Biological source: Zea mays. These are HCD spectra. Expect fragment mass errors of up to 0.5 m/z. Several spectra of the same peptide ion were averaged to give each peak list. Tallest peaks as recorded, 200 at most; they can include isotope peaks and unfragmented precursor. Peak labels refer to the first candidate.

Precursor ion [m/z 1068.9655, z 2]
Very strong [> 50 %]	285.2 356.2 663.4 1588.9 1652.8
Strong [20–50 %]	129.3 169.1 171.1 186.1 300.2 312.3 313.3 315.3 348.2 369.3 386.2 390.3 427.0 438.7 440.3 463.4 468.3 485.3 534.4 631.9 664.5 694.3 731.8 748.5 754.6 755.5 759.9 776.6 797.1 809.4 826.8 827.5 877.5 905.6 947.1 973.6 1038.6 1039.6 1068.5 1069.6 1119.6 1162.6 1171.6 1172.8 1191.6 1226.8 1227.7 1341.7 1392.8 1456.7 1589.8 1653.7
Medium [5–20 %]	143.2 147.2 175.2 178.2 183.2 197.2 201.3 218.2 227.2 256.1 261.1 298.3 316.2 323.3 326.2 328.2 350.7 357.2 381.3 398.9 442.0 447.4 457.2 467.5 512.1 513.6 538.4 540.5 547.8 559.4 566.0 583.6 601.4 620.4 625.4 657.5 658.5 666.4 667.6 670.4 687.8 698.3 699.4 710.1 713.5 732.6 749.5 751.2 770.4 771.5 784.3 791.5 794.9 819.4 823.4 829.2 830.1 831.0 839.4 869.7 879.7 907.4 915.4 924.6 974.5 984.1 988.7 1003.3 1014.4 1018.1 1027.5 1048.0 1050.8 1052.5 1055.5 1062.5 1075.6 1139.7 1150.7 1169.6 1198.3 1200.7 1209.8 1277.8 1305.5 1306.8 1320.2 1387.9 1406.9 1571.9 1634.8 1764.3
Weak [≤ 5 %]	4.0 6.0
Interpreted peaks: 147.2 = y1 +K; 261.1 = y2 +N; 348.2 = y3 +S; 463.4 = y4 +D; 534.4 = y5 +A; 776.6 = y7 +IE; 905.6 = y8 +E; 1052.5 = y9 +M[Oxidation]; 1226.8 = y11 +SS; 1341.7 = y12 +D; 1456.7 = y13 +D; 1652.8 = y15 +PV; 826.8 = y15(2+); 984.1 = y18(2+) +NAE; 171.1 = b2 +AV; 285.2 = b3 +N; 356.2 = b4 +A; 485.3 = b5 +E; 468.3 = b5-17; 143.2 = a2; 328.2 = a4; 663.4 = y6 or b7-18; 357.2 = b4+i; 1227.7 = y11+i; 1653.7 = y15+i
Hits: {"AVNAEPVDDSSM[Oxidation]EIEADSNK": "99%"}
Elemental formula: C85H137N23O39S
Monoisotopic mass: 2135.9165 Da
Order not shown by the fragments: A1-V2, P6-V7, I14-E15